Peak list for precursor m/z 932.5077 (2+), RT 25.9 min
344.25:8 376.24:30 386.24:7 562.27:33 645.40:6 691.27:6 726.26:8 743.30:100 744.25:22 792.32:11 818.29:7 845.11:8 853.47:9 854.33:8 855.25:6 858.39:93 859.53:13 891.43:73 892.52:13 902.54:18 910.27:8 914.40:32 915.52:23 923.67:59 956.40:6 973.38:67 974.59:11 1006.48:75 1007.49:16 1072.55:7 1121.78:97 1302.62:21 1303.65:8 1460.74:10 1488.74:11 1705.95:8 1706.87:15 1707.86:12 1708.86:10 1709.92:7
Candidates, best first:
#1 [TMT6plex]-RELDDDVTESVK[TMT6plex]	very strong
Mass error: +0.9 ppm | Matched intensity: 70% | Bonds covered: 8 of 11 | From protein: Sodium-dependent neutral amino acid transporter B(0)AT2 (SLC6A15, Q9H2J7) | Species: Homo sapiens | Observed mass: 1863.001 Da
Labelled peaks:
y1 376.24
b1 386.24
y3 562.27
y4 691.27
b4-NH3 726.26
b4 743.30
b4 isotope 744.25
y5 792.32
b5 858.39
b5 isotope 859.53
y6 891.43
y6 isotope 892.52
p-H2O++ 923.67
b6-NH3 956.40
b6 973.38
y7 1006.48
y7 isotope 1007.49
b7 1072.55
b9 1302.62
b9 isotope 1303.65
y11-H2O or a11 1460.74
b11 1488.74

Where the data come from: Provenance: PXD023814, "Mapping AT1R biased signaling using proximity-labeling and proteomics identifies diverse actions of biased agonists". The sample material stems from Homo sapiens. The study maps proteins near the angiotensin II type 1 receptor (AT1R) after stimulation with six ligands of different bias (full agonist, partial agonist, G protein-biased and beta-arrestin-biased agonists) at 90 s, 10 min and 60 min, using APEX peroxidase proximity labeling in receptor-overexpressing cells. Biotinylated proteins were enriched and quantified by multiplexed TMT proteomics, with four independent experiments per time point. Experimental condition: material: cells (streptavidin-enriched proximity-labeled proteins); genotype: doxycycline-inducible AT1R-APEX overexpression; extract: biotin-streptavidin enrichment; method: TMT multiplexed labeling, Orbitrap. The proteins underwent trypsin digestion. Fragmentation method: CID. MS2 resolution: low (0.5 m/z tolerance).